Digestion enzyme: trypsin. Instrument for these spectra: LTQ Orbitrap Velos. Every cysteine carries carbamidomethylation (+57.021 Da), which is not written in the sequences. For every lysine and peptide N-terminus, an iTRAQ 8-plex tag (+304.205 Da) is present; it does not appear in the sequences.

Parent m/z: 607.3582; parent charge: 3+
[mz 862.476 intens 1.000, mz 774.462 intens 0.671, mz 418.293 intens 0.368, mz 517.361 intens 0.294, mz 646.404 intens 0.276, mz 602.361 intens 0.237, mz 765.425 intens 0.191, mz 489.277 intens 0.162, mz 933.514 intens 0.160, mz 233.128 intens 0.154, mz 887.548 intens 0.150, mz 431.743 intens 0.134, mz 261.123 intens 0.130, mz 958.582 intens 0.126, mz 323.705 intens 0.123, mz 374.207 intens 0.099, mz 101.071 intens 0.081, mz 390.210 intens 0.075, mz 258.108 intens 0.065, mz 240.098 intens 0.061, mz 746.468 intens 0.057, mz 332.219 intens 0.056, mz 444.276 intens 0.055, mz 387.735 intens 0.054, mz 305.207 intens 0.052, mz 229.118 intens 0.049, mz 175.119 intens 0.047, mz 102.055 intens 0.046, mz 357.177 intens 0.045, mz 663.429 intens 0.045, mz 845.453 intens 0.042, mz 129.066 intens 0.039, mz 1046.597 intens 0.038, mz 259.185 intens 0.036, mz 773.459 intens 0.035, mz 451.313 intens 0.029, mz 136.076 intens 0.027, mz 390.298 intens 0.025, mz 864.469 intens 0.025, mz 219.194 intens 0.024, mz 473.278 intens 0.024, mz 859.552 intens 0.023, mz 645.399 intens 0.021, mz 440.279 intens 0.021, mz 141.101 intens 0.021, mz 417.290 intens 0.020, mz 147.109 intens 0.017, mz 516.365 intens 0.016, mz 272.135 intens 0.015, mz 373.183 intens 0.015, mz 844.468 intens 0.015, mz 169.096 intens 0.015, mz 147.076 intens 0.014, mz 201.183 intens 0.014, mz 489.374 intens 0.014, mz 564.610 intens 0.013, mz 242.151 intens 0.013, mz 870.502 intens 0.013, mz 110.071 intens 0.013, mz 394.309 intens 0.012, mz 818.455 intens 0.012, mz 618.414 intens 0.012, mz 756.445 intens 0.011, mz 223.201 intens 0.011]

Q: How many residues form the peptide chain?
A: 13 amino acid residues.

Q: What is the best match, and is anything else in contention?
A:
1. IVEQLAPYLVTNR (confident)

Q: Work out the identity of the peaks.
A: y7+ (862.476), b4+ (774.462), b1+ (418.293), b2+ (517.361), b3+ (646.404), y5+ (602.361), y6+ (765.425), y4+ (489.277), y8+ (933.514), int. PY-CO (233.128), b5+ (887.548), y7++ (431.743), int. PY (261.123), b6+ (958.582), y6-H2O++ (374.207), immonium Q (101.071), y3+ (390.210), int. EQ (258.108), int. EQ-H2O (240.098), a4+ (746.468), int. VE (229.118), y1+ (175.119), immonium E (102.055), int. VEQ (357.177), y7-NH3+ (845.453), y9+ (1046.597), immonium Y (136.076), a1+ (390.298), int. PYLV (473.278), a5+ (859.552), int. AP-CO (141.101), y2-NH3+ (272.135), y3-NH3+ (373.183), y7-H2O+ (844.468), int. AP (169.096), a2+ (489.374), int. QL (242.151), a3+ (618.414), b4-H2O+ (756.445)

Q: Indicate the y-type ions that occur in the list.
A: y1, y3, y4, y5, y6, y7, y8 and y9.

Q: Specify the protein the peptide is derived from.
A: tRNA-binding domain-containing protein (PTTT1_LOCUS34725, A0A8J9TS13), residues 127 to 139.

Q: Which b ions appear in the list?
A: b1, b2, b3, b4, b5 and b6.